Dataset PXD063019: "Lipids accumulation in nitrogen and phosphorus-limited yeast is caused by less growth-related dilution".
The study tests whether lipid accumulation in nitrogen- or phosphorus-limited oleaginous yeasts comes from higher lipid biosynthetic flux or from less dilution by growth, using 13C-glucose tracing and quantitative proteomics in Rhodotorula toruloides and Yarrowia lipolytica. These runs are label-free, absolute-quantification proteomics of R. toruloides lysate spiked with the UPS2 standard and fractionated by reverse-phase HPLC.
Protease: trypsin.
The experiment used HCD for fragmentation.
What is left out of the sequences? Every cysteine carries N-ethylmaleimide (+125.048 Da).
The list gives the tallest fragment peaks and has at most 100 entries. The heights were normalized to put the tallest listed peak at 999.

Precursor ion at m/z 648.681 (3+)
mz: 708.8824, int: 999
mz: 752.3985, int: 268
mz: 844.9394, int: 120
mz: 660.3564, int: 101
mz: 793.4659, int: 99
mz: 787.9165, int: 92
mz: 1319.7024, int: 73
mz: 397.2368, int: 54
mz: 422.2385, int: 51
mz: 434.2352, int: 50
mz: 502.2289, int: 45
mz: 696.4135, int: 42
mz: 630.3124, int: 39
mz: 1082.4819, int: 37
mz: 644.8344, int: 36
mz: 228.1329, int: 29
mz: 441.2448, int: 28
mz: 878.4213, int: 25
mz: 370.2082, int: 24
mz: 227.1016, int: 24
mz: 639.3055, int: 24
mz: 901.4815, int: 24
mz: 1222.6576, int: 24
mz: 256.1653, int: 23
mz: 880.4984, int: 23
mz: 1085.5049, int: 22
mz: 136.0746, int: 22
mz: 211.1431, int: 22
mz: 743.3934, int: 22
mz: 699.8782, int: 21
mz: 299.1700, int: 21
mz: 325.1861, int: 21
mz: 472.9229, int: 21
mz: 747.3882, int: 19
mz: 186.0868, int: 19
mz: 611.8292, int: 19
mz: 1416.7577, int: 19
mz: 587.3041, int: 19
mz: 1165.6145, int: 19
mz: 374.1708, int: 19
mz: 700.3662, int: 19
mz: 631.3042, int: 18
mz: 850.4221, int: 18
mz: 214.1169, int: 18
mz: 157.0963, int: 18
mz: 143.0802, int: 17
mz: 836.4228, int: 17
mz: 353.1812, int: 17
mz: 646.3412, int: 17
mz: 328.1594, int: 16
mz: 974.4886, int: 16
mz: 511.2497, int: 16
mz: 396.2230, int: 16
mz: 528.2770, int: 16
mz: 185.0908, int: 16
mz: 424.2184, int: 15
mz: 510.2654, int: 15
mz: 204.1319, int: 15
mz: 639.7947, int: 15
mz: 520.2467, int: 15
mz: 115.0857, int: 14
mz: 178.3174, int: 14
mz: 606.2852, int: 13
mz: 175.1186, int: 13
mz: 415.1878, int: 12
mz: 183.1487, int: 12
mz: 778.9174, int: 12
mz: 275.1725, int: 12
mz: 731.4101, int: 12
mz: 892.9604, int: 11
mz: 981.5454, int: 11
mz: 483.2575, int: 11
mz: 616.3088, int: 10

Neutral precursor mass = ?
The calculation (m/z − 1.00728) × 3 returns 1943.021 Da.

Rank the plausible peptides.
#1 AALNASPPGPSTSPPAQRPK 99%

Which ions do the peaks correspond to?
696.4135 [y6], 793.4659 [y7], 397.2368 [y7(2+)], 880.4984 [y8], 981.5454 [y9], 1222.6576 [y12], 611.8292 [y12(2+)], 1319.7024 [y13], 660.3564 [y13(2+)], 1416.7577 [y14], 708.8824 [y14(2+)], 752.3985 [y15(2+)], 787.9165 [y16(2+)], 844.9394 [y17(2+)], 901.4815 [y18(2+)], 143.0802 [b2], 256.1653 [b3], 370.2082 [b4], 441.2448 [b5], 528.2770 [b6], 699.8782 [y14-18(2+)], 700.3662 [y14-17(2+)], 743.3934 [y15-18(2+)], 778.9174 [y16-18(2+)], 836.4228 [y17-17(2+)], 892.9604 [y18-17(2+)], 353.1812 [b4-17], 424.2184 [b5-17], 510.2654 [b6-18], 511.2497 [b6-17], 115.0857 [a2], 157.0963 [SP-28 internal], 185.0908 [SP internal], 186.0868 [NA internal], 228.1329 [LN internal], 299.1700 [ALN internal]

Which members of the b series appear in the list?
b2, b3, b4, b5 and b6.

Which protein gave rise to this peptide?
GTP cyclohydrolase II (RHTO0S_14e01530g, A0A061BBE6, Rhodotorula toruloides), residues 99 to 118 (shared; other genes: 1).

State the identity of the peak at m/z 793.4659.
What appears at m/z 793.4659 is y7, namely the last 7 residues (PPAQRPK), charge 1+.